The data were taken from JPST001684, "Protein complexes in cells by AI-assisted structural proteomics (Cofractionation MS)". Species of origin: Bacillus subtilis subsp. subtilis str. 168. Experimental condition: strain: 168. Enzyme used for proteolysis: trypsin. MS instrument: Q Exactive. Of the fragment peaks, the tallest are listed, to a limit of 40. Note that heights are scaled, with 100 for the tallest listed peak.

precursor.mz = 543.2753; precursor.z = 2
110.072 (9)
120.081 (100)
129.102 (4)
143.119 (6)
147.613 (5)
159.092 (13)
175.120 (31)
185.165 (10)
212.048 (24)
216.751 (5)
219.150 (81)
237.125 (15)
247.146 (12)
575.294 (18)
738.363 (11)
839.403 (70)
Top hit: FVTYWVDR
Probability correct: 99%
PTMs: none; Calculated monoisotopic mass: 1084.5342 Da; Mass error: +1.7 ppm; Bonds covered: 4 of 7; Protein: Coproporphyrin III ferrochelatase (cpfC, P32396); Location: 153-160; Precursor neutral mass: 1084.536 Da; Residues whose order the peaks leave open: F1-V2, W5-D7
Fragment matches:
175.120 → y1
575.294 → y4
738.363 → y5
839.403 → y6
247.146 → b2
219.150 → a2
120.081 → imm. F
159.092 → imm. W